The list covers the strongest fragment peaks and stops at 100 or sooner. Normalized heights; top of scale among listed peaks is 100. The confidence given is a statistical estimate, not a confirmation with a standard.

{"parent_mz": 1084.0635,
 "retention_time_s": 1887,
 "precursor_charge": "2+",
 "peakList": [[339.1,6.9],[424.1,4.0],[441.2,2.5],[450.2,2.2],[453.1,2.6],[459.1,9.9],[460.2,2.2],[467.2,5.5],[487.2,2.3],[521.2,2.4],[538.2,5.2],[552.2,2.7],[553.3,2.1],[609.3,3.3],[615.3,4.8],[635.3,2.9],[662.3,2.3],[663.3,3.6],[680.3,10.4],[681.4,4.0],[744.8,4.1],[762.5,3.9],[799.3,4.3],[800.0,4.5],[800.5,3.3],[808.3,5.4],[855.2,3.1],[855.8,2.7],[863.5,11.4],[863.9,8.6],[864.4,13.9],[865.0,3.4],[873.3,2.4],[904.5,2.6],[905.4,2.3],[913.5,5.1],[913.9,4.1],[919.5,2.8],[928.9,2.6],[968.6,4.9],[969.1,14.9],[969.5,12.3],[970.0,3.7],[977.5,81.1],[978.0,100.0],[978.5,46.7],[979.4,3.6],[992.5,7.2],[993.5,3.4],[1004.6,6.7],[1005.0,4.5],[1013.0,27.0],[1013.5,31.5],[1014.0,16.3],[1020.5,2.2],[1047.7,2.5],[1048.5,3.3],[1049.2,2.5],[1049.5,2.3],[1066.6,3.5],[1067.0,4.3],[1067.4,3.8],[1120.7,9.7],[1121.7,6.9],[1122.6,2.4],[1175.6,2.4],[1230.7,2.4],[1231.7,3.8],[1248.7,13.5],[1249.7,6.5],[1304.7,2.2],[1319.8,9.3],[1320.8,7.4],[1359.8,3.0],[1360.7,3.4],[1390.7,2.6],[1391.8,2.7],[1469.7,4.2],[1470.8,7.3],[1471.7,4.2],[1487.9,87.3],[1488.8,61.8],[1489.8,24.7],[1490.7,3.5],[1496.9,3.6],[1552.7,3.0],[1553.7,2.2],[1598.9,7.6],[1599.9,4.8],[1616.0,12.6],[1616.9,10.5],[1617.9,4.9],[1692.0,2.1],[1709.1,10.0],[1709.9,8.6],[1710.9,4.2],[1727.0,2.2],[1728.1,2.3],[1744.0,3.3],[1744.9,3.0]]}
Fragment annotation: 978.0 y(17)++, 1487.9 y(13), 1488.8 y(13) 13C, 1013.5 y(18)++, 1248.7 y(10), 1616.0 y(14), 863.5 y(7), 1616.9 y(14) 13C, 680.3 b(7), 1709.1 b(16), 459.1 y(4), 1120.7 y(9), 1319.8 y(11), 1598.9 y(14)-NH3, 1320.8 y(11) 13C, 1470.8 y(13)-NH3, 992.5 y(8), 1121.7 y(9) 13C, 1249.7 y(10) 13C, 1599.9 y(14)-NH3 13C, 615.3 y(5), 1471.7 y(13)-NH3 13C, 681.4 b(7) 13C, 762.5 y(6), 1231.7 y(10)-NH3, 663.3 b(7)-NH3, 993.5 y(8) 13C, 1744.0 y(15), 1552.7 b(15), 1744.9 y(15) 13C, 919.5 b(10), 1391.8 y(12) 13C, 1390.7 y(12), 1047.7 b(11), 1230.7 y(10)-H2O, 1175.6 b(12), 1728.1 y(15)-NH3 13C, 662.3 b(7)-H2O, 1304.7 b(13), 1553.7 b(15) 13C, 1727.0 y(15)-NH3, 460.2 y(4) 13C, 1692.0 b(16)-NH3
Interpretation: AAAPLQQPAAQQETFRPQSK, high
Error: -2.6 ppm | Matched intensity: 54% | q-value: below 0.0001 | Precursor neutral mass: 2166.112 Da

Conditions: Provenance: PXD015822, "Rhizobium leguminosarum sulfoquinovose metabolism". The specimen is from Rhizobium cf. leguminosarum. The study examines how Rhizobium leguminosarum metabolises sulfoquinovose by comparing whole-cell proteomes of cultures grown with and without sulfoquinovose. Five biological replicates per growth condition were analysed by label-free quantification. The sample: material: whole cell lysate; treatment: sulfoquinovose. Enzyme: trypsin. Fragment spectra were generated by CID and measured on LTQ Orbitrap Elite. MS2 resolution: low (0.5 m/z tolerance).